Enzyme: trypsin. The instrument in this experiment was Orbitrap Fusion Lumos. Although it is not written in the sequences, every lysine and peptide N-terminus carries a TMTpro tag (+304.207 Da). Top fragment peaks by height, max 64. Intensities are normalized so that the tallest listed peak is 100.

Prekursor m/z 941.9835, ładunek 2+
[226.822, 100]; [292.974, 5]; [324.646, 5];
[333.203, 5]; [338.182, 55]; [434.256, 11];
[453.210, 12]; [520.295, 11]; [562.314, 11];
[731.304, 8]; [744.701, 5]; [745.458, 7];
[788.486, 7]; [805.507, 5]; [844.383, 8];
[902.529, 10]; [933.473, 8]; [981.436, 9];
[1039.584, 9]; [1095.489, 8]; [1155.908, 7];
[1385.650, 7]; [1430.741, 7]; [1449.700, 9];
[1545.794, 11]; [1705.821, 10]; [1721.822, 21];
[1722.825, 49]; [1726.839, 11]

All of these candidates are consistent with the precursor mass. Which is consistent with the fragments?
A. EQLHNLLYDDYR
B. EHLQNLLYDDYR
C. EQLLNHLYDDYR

C, peptide EQLLNHLYDDYR. Matched b and y ions per candidate: 11 for A, 10 for B and 15 for C.

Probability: 0.99
Identified fragments:
338.182,y2
434.256,b1
453.210,y3
520.295,b6^2
562.314,b2
731.304,y5
788.486,b4
844.383,y6
902.529,b5
933.473,precursor-17^2
981.436,y7
1039.584,b6
1095.489,y8
1430.741,b9
1449.700,y11
1545.794,b10